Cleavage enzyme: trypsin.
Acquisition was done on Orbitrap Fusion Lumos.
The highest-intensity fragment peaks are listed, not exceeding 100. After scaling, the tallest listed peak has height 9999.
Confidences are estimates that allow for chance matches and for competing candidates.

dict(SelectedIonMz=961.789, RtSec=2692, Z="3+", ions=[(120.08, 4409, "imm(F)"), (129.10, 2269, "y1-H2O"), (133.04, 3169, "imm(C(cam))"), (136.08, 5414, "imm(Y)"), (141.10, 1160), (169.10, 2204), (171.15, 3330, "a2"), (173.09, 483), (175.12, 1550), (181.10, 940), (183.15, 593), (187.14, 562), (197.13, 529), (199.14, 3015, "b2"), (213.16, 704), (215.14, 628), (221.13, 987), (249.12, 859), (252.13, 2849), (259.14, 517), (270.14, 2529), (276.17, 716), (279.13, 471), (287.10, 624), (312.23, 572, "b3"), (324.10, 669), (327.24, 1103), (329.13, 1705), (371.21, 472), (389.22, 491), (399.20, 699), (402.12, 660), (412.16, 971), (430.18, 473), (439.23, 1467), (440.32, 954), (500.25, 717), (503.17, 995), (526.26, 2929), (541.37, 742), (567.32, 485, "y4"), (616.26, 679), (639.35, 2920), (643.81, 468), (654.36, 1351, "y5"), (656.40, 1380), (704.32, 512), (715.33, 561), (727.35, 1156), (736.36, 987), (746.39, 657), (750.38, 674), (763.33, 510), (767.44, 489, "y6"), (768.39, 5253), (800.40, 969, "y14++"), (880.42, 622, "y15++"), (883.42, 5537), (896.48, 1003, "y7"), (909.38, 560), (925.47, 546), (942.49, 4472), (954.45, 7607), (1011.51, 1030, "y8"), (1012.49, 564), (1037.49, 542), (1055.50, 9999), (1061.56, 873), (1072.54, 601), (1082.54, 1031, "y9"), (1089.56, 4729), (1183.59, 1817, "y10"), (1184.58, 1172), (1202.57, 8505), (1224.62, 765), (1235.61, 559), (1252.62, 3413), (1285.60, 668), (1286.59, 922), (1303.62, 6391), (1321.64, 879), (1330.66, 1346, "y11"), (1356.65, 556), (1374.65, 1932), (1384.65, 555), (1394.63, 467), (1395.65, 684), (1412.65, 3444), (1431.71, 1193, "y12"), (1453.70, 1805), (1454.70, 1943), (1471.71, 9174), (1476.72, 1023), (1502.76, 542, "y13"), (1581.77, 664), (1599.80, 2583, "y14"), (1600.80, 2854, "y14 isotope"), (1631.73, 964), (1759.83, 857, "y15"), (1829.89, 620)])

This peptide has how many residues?
It contains 25 residues.

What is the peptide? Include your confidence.
VVLTDGNDFYC(cam)PATFTADEISYTRK
Estimated probability: 99%

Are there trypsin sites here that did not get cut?
No cut occurred after R24, so the count is 1.

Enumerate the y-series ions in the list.
y4, y5, y6, y7, y8, y9, y10, y11, y12, y13, y14 and y15.

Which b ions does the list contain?
b2 and b3.